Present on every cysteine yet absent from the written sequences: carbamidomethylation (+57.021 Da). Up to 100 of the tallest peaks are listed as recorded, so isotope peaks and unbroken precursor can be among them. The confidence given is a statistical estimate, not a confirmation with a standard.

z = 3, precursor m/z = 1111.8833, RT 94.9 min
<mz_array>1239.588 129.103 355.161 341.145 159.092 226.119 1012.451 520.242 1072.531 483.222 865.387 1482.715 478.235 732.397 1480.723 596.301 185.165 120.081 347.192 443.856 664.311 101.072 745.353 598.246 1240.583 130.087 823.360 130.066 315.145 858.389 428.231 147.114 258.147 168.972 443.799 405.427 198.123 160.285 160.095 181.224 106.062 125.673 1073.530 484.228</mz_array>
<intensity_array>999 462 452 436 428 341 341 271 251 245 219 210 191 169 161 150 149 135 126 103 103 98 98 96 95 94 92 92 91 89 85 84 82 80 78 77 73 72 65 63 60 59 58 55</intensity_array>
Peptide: VIKEDFPQDPQEQLWGAIGAVFNSWMAEK
Estimated probability: 90%
Not ruled out: none
PTMs: none | Formula: C153H225N37O45S | Theoretical neutral mass: 3332.6176 Da | Precursor error: +3.1 ppm | Matched intensity: 85% | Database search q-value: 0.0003 | Protein match: Pyruvate, phosphate dikinase (ppdK, A0A0B7GVS2) | Residues: 206-234
Peak annotations: y11 = 1239.588; y1-H2O = 129.103; internal PQE = 355.161; internal PQD = 341.145; Imm-W = 159.092; internal PQ = 226.119; y8 = 1012.451; internal KEDF = 520.242; b9 = 1072.531; internal PQEQ = 483.222; y7 = 865.387; y4 = 478.235; b6 = 732.397; y14 = 1480.723; internal PQEQL = 596.301; a2 = 185.165; Imm-F = 120.081; y3 = 347.192; y5 = 664.311; Imm-Q = 101.072; y11 iso1 = 1240.583; y1-NH3 = 130.087; y2-NH3++ = 130.066; internal WGA = 315.145; internal QLW = 428.231; y1 = 147.114; y2-H2O = 258.147; internal PQ-CO = 198.123; Imm-W iso1 = 160.095; b9 iso1 = 1073.530; internal PQEQ iso1 = 484.228

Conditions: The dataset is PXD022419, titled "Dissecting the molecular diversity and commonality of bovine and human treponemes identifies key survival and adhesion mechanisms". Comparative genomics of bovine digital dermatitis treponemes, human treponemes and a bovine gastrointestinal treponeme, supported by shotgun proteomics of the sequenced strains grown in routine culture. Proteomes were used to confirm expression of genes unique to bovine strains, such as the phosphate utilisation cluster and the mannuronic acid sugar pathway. Sample conditions: material: cell pellet. Proteins were subjected to digestion with trypsin. For these measurements the instrument was Q Exactive.